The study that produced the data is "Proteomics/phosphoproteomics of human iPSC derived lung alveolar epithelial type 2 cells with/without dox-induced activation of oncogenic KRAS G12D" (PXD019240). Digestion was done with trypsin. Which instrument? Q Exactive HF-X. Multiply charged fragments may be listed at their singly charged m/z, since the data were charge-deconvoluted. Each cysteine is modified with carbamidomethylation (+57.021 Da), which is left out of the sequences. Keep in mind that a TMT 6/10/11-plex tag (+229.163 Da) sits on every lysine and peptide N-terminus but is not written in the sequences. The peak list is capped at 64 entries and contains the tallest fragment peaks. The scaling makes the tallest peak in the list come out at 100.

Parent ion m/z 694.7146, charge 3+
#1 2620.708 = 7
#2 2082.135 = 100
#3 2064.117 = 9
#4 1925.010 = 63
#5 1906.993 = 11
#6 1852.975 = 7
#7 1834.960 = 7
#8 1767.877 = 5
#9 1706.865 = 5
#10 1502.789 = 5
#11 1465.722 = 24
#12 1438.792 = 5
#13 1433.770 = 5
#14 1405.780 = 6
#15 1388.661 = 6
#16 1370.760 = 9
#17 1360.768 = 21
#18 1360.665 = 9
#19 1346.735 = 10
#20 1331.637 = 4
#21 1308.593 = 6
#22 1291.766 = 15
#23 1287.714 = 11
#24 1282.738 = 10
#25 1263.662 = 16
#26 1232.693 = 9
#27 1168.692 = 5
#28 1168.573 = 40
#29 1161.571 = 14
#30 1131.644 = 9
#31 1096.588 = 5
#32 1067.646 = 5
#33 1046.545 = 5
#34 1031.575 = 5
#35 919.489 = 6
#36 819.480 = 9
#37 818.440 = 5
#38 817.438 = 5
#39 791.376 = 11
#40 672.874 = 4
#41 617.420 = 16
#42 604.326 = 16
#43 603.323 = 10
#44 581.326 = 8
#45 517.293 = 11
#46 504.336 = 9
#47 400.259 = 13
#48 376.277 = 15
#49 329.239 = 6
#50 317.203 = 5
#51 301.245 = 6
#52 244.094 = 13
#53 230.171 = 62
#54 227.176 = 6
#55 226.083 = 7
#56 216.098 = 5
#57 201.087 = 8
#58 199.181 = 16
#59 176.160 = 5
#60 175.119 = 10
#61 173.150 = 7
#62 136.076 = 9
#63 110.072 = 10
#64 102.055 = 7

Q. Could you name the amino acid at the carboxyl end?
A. K = lysine.

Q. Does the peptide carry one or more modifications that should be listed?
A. No reportable modification.

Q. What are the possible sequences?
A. SSNASDKDSDLQK - 0.99

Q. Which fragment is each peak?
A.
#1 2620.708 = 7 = unknown
#2 2082.135 = 100 = precursor
#3 2064.117 = 9 = unknown
#4 1925.010 = 63 = unknown
#5 1906.993 = 11 = unknown
#6 1852.975 = 7 = unknown
#7 1834.960 = 7 = unknown
#8 1767.877 = 5 = unknown
#9 1706.865 = 5 = b12
#10 1502.789 = 5 = unknown
#11 1465.722 = 24 = b10
#12 1438.792 = 5 = unknown
#13 1433.770 = 5 = unknown
#14 1405.780 = 6 = unknown
#15 1388.661 = 6 = unknown
#16 1370.760 = 9 = unknown
#17 1360.768 = 21 = unknown
#18 1360.665 = 9 = unknown
#19 1346.735 = 10 = unknown
#20 1331.637 = 4 = unknown
#21 1308.593 = 6 = unknown
#22 1291.766 = 15 = y7
#23 1287.714 = 11 = unknown
#24 1282.738 = 10 = unknown
#25 1263.662 = 16 = b8
#26 1232.693 = 9 = unknown
#27 1168.692 = 5 = unknown
#28 1168.573 = 40 = unknown
#29 1161.571 = 14 = unknown
#30 1131.644 = 9 = unknown
#31 1096.588 = 5 = unknown
#32 1067.646 = 5 = unknown
#33 1046.545 = 5 = unknown
#34 1031.575 = 5 = unknown
#35 919.489 = 6 = unknown
#36 819.480 = 9 = y5
#37 818.440 = 5 = unknown
#38 817.438 = 5 = unknown
#39 791.376 = 11 = b6
#40 672.874 = 4 = unknown
#41 617.420 = 16 = y3
#42 604.326 = 16 = unknown
#43 603.323 = 10 = unknown
#44 581.326 = 8 = unknown
#45 517.293 = 11 = unknown
#46 504.336 = 9 = y2
#47 400.259 = 13 = unknown
#48 376.277 = 15 = y1
#49 329.239 = 6 = unknown
#50 317.203 = 5 = b1
#51 301.245 = 6 = unknown
#52 244.094 = 13 = unknown
#53 230.171 = 62 = intact tag
#54 227.176 = 6 = unknown
#55 226.083 = 7 = unknown
#56 216.098 = 5 = unknown
#57 201.087 = 8 = unknown
#58 199.181 = 16 = unknown
#59 176.160 = 5 = unknown
#60 175.119 = 10 = unknown
#61 173.150 = 7 = unknown
#62 136.076 = 9 = unknown
#63 110.072 = 10 = unknown
#64 102.055 = 7 = unknown

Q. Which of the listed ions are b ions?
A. b1, b6, b8, b10 and b12.

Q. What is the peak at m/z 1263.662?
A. m/z 1263.662 represents b8, namely the first 8 residues (SSNASDKD), charge 1+.

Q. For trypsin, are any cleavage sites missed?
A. 1; cleavage was missed after K7.

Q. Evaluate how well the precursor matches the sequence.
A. theoretical_mz=694.7142; error=+0.5 ppm.